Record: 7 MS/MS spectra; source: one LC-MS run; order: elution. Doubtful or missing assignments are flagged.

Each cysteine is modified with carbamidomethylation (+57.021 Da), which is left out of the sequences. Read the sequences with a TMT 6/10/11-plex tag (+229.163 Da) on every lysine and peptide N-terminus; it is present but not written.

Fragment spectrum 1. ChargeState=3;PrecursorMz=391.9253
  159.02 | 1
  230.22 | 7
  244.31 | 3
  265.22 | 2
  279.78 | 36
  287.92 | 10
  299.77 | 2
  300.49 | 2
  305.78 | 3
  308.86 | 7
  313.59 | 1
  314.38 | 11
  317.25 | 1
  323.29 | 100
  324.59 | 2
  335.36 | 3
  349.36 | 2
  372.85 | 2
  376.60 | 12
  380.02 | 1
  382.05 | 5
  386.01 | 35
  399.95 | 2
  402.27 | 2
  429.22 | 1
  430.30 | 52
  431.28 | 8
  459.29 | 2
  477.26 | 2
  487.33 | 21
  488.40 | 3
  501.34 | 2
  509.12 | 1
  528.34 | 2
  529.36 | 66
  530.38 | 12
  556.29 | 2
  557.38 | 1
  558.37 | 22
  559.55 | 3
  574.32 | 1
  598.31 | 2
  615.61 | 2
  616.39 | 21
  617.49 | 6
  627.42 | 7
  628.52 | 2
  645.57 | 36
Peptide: SLVSVT[-18.0106]K (very likely, 85%); alternatively none of these (long shot, 15%)
Intensity explained: 83%; Bonds covered: 4 of 6; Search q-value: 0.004; Measured neutral mass: 1172.754 Da
Fragment assignments:
230.22 → y2^2
279.78 → y3^2
308.86 → b4^2
314.38 → y4-H2O^2
323.29 → y4^2
372.85 → y5^2
386.01 → p-H2O^3
430.30 → b2
431.28 → b2+i
459.29 → y2
501.34 → a3
529.36 → b3
530.38 → b3+i
558.37 → y3
559.55 → y3+i
616.39 → b4
617.49 → b4+i
627.42 → y4-H2O
628.52 → y4-H2O+i
645.57 → y4

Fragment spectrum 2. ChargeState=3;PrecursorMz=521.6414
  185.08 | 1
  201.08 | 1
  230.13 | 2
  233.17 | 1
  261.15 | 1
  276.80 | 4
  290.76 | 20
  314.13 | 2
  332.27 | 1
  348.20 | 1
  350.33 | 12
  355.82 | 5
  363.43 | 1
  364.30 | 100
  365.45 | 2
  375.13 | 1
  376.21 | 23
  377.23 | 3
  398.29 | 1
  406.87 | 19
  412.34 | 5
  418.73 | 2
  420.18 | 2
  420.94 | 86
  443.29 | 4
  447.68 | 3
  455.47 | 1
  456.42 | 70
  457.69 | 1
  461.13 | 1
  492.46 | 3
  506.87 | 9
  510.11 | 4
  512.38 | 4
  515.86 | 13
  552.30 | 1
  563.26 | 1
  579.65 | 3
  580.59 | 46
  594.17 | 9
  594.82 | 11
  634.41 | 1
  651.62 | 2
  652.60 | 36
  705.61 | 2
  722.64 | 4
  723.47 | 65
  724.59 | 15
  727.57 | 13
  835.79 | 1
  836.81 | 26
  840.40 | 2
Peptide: VNHFIAEFK (near certain, 99%)
Intensity explained: 82%; Bonds covered: 6 of 8; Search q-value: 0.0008; Taxon: Homo sapiens; Measured neutral mass: 1561.902 Da; Peptide ends: one end was not made by the enzyme
Fragment assignments:
290.76 → b3^2
364.30 → b4^2
376.21 → y1
377.23 → y1+i
420.94 → b5^2
443.29 → b2
456.42 → b6^2
492.46 → y6^2
515.86 → p-H2O^3
580.59 → b3
594.82 → b8^2
652.60 → y3
723.47 → y4
724.59 → y4+i
727.57 → b4
836.81 → y5

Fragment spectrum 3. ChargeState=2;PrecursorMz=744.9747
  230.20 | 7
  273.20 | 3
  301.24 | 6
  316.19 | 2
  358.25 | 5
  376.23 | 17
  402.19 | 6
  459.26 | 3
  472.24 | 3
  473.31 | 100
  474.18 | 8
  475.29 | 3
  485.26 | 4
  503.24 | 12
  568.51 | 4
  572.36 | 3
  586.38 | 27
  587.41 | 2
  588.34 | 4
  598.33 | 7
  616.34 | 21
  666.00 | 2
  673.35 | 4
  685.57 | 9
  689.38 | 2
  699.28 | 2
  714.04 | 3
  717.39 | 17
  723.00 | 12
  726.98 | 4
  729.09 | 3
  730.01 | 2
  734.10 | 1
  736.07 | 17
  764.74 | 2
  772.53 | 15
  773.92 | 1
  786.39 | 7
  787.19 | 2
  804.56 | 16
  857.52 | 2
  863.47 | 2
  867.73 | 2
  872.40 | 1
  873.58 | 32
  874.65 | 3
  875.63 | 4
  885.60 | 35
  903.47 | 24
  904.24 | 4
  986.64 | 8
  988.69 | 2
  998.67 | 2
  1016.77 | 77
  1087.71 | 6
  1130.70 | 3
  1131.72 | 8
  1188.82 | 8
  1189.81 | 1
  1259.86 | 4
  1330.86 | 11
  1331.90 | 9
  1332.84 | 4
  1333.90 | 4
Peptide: ATTITSVLPK (near certain, 99%)
Intensity explained: 82%; Bonds covered: 9 of 9; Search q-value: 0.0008; Taxon: Homo sapiens; Measured neutral mass: 1487.935 Da
Fragment assignments:
273.20 → a1
301.24 → b1
358.25 → y1-H2O
376.23 → y1
402.19 → b2
473.31 → y2
474.18 → y2+i
485.26 → b3-H2O
503.24 → b3
568.51 → y3-H2O
586.38 → y3
587.41 → y3+i
588.34 → a4
598.33 → b4-H2O
616.34 → b4
685.57 → y4
717.39 → b5
736.07 → p-H2O^2
772.53 → y5
786.39 → b6-H2O
787.19 → b6-H2O+i
804.56 → b6
873.58 → y6
874.65 → y6+i
875.63 → a7
885.60 → b7-H2O
903.47 → b7
986.64 → y7
998.67 → b8-H2O
1016.77 → b8
1087.71 → y8
1188.82 → y9
1189.81 → y9+i

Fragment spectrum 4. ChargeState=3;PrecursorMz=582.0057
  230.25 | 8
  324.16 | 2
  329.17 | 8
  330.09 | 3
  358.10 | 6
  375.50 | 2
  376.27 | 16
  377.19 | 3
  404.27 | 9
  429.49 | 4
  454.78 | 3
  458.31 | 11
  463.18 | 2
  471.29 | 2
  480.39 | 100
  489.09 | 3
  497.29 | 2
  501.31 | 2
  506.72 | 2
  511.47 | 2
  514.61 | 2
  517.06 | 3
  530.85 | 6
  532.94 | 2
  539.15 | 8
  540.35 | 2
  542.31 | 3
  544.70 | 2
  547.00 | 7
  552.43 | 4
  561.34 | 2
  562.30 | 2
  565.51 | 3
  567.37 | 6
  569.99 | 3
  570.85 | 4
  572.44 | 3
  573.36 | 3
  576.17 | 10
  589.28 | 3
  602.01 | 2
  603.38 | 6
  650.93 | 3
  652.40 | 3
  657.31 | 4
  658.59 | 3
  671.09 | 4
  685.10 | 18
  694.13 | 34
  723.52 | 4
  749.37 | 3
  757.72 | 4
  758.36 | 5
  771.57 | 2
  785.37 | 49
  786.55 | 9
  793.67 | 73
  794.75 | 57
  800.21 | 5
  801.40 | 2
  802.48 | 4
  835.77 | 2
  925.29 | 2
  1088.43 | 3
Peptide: not identified
Measured neutral mass: 1742.995 Da

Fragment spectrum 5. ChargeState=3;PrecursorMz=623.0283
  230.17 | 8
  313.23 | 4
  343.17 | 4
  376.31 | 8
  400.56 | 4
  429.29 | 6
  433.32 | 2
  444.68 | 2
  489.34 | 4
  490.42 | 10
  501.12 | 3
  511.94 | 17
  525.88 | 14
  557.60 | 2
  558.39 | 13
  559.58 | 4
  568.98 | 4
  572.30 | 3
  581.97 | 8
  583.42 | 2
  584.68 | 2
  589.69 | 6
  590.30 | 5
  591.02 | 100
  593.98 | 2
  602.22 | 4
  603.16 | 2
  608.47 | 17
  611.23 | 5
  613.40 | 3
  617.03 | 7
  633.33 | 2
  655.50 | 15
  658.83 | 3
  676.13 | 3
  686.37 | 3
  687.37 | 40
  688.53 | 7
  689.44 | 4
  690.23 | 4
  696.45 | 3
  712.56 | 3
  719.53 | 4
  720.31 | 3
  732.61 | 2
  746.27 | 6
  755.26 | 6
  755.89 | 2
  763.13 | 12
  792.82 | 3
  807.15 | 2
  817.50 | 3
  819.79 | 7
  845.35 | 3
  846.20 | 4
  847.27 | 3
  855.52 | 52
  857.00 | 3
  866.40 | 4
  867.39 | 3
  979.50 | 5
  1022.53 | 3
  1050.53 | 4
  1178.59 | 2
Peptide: none found
Measured neutral mass: 1866.063 Da

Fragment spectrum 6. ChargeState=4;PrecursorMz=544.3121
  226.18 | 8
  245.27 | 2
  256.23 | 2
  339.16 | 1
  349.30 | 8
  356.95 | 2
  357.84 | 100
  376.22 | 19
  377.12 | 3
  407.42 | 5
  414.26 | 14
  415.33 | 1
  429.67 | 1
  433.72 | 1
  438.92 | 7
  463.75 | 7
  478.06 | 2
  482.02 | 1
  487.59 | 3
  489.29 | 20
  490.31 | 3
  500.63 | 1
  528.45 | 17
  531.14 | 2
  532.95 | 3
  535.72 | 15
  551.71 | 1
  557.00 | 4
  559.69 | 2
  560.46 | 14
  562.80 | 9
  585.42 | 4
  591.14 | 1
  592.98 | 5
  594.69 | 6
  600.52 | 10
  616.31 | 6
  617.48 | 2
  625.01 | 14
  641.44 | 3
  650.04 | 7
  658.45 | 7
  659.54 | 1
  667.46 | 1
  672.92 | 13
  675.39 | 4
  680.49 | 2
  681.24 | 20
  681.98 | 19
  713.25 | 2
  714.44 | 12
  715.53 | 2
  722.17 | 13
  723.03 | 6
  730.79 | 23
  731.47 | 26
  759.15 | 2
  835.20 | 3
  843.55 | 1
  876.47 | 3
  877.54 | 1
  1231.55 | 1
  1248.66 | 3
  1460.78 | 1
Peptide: ALPFW[+31.9898]NEEIVPQIK (very likely, 90%)
Intensity explained: 60%; Bonds covered: 11 of 13; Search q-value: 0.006; Measured neutral mass: 2173.219 Da
Fragment assignments:
256.23 → b3^2
357.84 → y4^2
376.22 → y1
377.12 → y1+i
407.42 → y5^2
414.26 → b2
415.33 → b2+i
463.75 → y6^2
489.29 → y2
490.31 → y2+i
528.45 → y7^2
560.46 → b7^2
592.98 → y8^2
625.01 → b8^2
650.04 → y9^2
658.45 → b4
659.54 → b4+i
681.24 → b9^2
714.44 → y4
715.53 → y4+i
730.79 → b10^2
876.47 → b5
877.54 → b5+i
1248.66 → b8
1460.78 → b10

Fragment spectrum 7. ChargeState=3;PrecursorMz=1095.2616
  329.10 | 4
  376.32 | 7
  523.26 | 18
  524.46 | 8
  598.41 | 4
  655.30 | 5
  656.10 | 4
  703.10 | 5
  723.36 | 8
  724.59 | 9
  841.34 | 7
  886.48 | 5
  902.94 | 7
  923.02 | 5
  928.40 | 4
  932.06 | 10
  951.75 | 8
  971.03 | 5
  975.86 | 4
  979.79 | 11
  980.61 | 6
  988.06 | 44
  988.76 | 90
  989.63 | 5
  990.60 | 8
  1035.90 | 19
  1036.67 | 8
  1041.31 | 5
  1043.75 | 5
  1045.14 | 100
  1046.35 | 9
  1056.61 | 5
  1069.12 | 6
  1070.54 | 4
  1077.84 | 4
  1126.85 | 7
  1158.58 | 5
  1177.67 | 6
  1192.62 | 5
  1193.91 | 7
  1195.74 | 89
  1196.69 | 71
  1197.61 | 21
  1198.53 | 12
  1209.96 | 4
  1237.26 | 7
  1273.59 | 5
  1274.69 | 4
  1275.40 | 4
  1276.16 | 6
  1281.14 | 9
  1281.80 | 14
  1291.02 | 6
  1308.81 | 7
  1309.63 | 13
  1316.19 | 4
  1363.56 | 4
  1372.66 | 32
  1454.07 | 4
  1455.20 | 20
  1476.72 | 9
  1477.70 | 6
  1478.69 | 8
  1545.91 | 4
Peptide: VSGTEGPFGTSNIQEQLLPFDLSIFK as its M+1 isotope (likely, 65%); alternatively VSGTEGPFGTSN[+0.9840]IQEQLLPFDLSIFK (long shot, 10%); alternatively VSGTEGPFGTSNIQ[+0.9840]EQLLPFDLSIFK (long shot, 5%); alternatively VSGTEGPFGTSNIQEQ[+0.9840]LLPFDLSIFK (long shot, 5%)
Taxon: Homo sapiens; Measured neutral mass: 3282.763 Da (M+1 peak)
Fragment assignments (top candidate):
329.10 → b1
376.32 → y1
523.26 → y2
524.46 → y2+i
598.41 → y8^2
723.36 → y4
951.75 → y6 or y14-H2O^2
988.06 → b17^2
1177.67 → y8-H2O
1195.74 → y8
1196.69 → y8+i
1281.14 → b22^2
1281.80 → y21-H2O^2
1308.81 → y9
1363.56 → b12
1476.72 → b13

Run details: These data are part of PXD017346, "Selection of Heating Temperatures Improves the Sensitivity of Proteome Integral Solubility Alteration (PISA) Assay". The sample material stems from Homo sapiens. Recorded for this sample: material: cell line lysate. Digestion: trypsin. MS/MS on Orbitrap Fusion, fragmentation by CID. MS2 resolution: low (0.5 m/z tolerance).